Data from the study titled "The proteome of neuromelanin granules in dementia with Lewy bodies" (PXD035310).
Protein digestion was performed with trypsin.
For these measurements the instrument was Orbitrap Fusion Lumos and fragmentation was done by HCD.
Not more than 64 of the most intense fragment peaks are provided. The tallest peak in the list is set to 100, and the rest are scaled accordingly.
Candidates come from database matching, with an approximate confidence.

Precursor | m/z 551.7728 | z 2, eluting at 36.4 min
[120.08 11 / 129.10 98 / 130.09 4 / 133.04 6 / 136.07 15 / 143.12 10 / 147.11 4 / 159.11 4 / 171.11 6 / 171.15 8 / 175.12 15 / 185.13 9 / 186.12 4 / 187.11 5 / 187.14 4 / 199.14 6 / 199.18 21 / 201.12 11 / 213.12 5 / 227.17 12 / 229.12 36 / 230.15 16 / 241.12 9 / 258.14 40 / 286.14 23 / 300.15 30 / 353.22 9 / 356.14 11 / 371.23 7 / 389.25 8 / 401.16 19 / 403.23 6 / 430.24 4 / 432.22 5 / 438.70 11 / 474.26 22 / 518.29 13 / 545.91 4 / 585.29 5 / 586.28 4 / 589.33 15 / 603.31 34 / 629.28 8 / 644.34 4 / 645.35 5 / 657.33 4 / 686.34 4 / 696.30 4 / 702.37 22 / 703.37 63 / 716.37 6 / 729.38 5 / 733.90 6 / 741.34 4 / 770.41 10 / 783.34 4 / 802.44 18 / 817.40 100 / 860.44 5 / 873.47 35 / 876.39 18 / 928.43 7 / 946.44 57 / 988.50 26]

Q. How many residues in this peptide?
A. It contains 9 residues.

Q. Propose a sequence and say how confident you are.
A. [Carbamidomethyl]-VEDVEALDR
Estimated confidence: highly likely, 85%
Competing matches: another sequence or form [less likely, 15%]

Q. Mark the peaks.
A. a1 = 129.10 | y1 = 175.12 | internal AL = 185.13 | internal VE-CO = 201.12 | internal VE = 229.12 | a2 = 258.14 | b2 = 286.14 | internal VEA = 300.15 | b3 = 401.16 | y3 = 403.23 | y4 = 474.26 | y5-H2O = 585.29 | y5-NH3 = 586.28 | y5 = 603.31 | y6 = 702.37 | y7 = 817.40 | y8 = 946.44